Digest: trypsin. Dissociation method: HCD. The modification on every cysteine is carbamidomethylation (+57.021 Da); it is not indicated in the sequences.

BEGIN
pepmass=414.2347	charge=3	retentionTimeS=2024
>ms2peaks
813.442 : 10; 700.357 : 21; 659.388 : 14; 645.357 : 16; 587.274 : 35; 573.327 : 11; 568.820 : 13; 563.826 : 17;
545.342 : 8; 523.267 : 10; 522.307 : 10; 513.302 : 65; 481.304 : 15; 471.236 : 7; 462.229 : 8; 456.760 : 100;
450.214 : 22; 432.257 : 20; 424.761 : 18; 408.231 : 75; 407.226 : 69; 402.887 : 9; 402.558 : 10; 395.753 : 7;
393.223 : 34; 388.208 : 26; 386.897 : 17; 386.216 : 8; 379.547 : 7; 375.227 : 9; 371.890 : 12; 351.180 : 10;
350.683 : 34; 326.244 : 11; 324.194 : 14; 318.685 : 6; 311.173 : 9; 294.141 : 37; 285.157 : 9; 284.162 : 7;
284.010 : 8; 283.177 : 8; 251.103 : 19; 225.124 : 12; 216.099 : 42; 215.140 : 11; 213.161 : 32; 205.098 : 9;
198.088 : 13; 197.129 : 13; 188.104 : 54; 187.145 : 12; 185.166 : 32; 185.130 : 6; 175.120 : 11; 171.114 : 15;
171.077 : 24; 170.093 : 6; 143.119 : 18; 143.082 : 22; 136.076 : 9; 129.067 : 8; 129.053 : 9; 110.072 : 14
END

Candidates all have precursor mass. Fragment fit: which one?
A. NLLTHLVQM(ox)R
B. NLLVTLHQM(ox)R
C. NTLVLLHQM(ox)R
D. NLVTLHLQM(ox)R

The peptide is NTLVLLHQM(ox)R (C). Matched b and y ions by option: 3 for A, 7 for B, 12 for C and 7 for D.

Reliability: 0.99
Ion assignments:
mz,ion
110.072,H immonium
175.120,y1
185.166,int(LV-CO)
187.145,int(TL-CO)
188.104,a2
197.129,int(TL-H2O)
198.088,b2-H2O
213.161,int(LV)
215.140,int(TL)
216.099,b2
294.141,y4(2+)
311.173,b3-H2O
318.685,y5-CH4SO(2+)
326.244,int(LVL)
350.683,y5(2+)
375.227,y6-CH4SO(2+)
386.216,y3-CH4SO
407.226,y6(2+)
408.231,precursor-H2O(3+)
424.761,y7-CH4SO(2+)
450.214,y3
456.760,y7(2+)
481.304,y8-CH4SO(2+)
513.302,y8(2+)
563.826,y9(2+)
587.274,y4
700.357,y5
813.442,y6